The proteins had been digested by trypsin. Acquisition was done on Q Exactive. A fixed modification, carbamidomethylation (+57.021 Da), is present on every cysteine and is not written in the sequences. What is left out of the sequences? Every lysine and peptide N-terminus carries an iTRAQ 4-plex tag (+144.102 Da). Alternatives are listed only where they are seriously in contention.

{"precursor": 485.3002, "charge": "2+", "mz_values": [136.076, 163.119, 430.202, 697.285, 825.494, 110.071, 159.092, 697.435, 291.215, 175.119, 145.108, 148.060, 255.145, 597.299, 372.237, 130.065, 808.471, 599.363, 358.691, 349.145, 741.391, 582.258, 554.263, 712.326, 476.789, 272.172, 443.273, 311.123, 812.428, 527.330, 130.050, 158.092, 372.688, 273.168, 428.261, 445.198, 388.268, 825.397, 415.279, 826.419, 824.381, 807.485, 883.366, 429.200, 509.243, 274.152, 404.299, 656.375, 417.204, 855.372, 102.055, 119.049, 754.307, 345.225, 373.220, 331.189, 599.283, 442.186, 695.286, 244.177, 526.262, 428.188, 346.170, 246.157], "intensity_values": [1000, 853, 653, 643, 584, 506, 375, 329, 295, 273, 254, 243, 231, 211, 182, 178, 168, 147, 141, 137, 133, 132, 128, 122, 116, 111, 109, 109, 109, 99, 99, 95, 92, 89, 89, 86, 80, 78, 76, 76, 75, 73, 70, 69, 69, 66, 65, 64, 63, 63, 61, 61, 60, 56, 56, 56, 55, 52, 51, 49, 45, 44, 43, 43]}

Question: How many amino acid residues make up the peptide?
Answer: Its length is 8 residues.

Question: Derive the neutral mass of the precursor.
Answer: With 1.00728 as the proton mass, (m/z − 1.00728) × 2 = 968.586 Da.

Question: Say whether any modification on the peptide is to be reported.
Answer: The answer is no.

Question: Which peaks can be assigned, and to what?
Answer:
175.119  y1
272.172  y2
428.261  y4
527.330  y5
697.435  y7
273.168  b1
443.273  b3
599.363  b5
158.092  y1-NH3
255.145  y2-NH3
415.279  a3
476.789  precursor-NH3 2+
145.108  intact tag

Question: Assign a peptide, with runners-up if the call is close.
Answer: QGLVGVPR (confidence 99%)

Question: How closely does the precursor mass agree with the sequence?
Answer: Error in ppm: -3.1 (calculated m/z 485.3017).

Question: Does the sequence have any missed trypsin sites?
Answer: It has none.

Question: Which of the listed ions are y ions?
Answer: y1, y2, y4, y5 and y7.

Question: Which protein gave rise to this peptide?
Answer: E3 ubiquitin-protein ligase RNF149 (Rnf149, Q3U2C5), residues 73 to 80.